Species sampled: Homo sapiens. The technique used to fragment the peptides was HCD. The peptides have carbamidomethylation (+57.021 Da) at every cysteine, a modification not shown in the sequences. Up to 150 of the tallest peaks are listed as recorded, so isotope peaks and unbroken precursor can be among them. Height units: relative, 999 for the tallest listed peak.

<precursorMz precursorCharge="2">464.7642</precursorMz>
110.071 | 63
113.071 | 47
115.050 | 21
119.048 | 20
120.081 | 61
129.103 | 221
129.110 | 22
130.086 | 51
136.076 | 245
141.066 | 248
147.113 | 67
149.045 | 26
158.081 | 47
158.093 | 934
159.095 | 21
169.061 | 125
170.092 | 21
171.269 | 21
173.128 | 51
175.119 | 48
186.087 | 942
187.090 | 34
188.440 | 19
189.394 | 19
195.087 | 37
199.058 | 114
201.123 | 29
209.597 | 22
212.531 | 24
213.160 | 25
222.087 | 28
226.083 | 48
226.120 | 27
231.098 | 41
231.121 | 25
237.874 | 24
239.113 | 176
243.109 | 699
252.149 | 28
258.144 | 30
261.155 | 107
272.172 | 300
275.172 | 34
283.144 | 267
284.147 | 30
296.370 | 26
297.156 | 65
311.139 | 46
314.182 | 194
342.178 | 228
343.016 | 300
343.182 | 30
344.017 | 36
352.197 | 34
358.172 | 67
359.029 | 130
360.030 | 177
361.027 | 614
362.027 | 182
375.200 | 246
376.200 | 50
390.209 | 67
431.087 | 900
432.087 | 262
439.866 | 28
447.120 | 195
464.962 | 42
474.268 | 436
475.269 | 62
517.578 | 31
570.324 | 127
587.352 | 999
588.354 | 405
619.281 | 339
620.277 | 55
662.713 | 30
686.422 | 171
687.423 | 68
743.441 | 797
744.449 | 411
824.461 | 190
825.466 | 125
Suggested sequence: NAGVIVNNK, 0.99
Calculated mass: 927.5138 Da; Precursor mass error: +0.1 ppm; Intensity explained: 55%; Backbone bonds with an ion: 7 of 8; From protein: Large ribosomal subunit protein uL14 (RPL23, P62829); Protein's organism: Homo sapiens; Precursor neutral mass: 927.514 Da; Order taken from the database: N1-A2
Labelled peaks: 147.113: y1; 261.155: y2; 375.200: y3; 474.268: y4; 587.352: y5; 686.422: y6; 743.441: y7; 186.087: b2; 243.109: b3; 342.178: b4; 129.103: y1-H2O; 130.086: y1-NH3; 358.172: y3-NH3; 570.324: y5-NH3; 169.061: b2-NH3; 226.083: b3-NH3; 158.093: a2; 314.182: a4; 213.160: int VI; 159.095: a2 13C; 187.090: b2 13C; 343.182: b4 13C; 376.200: y3 13C; 475.269: y4 13C; 588.354: y5 13C; 687.423: y6 13C; 744.449: y7 13C